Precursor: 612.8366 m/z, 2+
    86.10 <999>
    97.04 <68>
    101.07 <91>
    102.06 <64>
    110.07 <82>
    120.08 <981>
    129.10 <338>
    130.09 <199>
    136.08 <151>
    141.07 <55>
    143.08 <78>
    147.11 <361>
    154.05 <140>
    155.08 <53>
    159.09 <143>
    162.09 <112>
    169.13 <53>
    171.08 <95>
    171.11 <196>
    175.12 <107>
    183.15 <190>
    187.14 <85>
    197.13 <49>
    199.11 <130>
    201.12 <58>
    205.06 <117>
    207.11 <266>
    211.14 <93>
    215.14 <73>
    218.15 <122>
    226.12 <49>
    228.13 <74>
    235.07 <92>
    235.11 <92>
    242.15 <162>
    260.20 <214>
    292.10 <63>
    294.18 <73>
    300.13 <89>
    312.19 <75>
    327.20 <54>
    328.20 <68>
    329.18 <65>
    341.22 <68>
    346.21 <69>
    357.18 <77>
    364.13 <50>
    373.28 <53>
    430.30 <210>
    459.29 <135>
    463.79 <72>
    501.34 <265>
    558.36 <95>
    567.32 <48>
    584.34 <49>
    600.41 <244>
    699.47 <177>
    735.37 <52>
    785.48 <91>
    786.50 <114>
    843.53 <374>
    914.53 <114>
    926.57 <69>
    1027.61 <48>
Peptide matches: {"FSM(ox)GSVVAGLLK": "99%"}
Modifications: oxidation on M3; Formula: C55H93N13O16S; Calculated monoisotopic mass: 1223.6584 Da; Precursor error: +0.2 ppm; Backbone bonds with an ion: 10 of 11; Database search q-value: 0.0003; Taxon: Homo sapiens; Order not fixed by the main ion series: F1-S2
Explained peaks: 86.10 immonium L/I; 120.08 immonium F; 129.10 y1-H2O; 130.09 y1-NH3; 147.11 y1; 171.11 int(VA); 205.06 int(M(ox)G); 207.11 a2; 228.13 int(VAG); 235.07 int(SM(ox)); 235.11 b2; 242.15 int(AGL); 260.20 y2; 292.10 int(SM(ox)G); 327.20 int(VVAG); 341.22 int(VAGL); 364.13 b3-H2O; 373.28 y3; 430.30 y4; 501.34 y5; 600.41 y6; 699.47 y7; 786.50 y8; 843.53 y9; 926.57 y10-CH4SO

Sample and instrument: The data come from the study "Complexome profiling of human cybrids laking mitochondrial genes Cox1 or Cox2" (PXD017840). The sample derives from Homo sapiens. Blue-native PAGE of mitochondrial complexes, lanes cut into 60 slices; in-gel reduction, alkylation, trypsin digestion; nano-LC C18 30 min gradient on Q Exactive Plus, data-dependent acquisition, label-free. Sample details: run type: fraction series; strain: 143B osteosarcoma-derived cybrid; genotype: lacking mitochondrial MT-CO1 (Cox1); extract: blue-native gel slice, in-gel tryptic digest; fraction: 36. The digest was prepared with trypsin. MS2 fragmentation method: HCD.